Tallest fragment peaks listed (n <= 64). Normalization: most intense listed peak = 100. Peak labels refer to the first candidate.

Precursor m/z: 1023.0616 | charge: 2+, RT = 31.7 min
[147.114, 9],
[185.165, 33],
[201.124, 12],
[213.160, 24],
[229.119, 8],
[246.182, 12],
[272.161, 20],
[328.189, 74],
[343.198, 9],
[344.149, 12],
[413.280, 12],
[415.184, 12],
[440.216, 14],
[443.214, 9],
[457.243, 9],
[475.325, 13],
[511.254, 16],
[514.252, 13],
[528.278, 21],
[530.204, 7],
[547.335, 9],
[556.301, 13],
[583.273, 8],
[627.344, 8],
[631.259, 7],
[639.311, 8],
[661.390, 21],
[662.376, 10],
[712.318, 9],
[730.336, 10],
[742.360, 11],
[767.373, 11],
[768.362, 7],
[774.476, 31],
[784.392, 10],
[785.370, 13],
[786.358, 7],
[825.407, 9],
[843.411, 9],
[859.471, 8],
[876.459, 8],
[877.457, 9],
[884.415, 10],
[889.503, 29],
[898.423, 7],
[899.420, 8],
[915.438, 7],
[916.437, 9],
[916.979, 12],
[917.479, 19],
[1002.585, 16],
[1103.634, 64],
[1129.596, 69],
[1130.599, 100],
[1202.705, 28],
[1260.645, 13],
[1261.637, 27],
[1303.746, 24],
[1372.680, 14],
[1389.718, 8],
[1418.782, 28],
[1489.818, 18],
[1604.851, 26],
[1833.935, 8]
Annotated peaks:
147.11  y1
185.17  a2
201.12  internal-TV
213.16  b2
229.12  internal-DI
246.18  y2
328.19  b3
344.15  internal-DID
415.18  internal-DIDA
443.21  internal-VDID
475.33  y4
556.30  b5
627.34  b6
661.39  y6
742.36  b7
774.48  y7
825.41  b8-H2O
843.41  b8
859.47  y16++
889.50  y8
916.98  y17++
917.48  y17++ isotope
1002.59  y9
1103.63  y10
1202.71  y11
1303.75  y12
1418.78  y13
1489.82  y14
1604.85  y15
Top hit: IVDIDADTVTLDLGETKVK, near certain, 99%
PTMs: none; Chemical formula: C89H153N21O33; Precursor error: +7.2 ppm; Matched intensity: 53%; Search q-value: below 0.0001; Protein: Sec translocon accessory complex subunit YajC (yajC, Q72B19); Taxon: Nitratidesulfovibrio vulgaris; Neutral mass: 2044.109 Da; Order not fixed by the main ion series: I1-V2, G14-E15, T16-K17
Likely also present: SALANAQQMPGVDVDAMVVK (2+), giving b3 272.16, b4 343.20, b5 457.24, b6 528.28, y8 876.46, b9 915.44, y11 1129.60, y12 1260.65

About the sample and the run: The study's record names Nitratidesulfovibrio vulgaris str. Hildenborough and Methanococcus maripaludis S2. Sample conditions: material: whole cells; medium: CCMA medium, anaerobic, 37 °C; time: stationary phase. Digested with trypsin. Spectra were acquired by HCD fragmentation; the instrument was Orbitrap Exploris 480.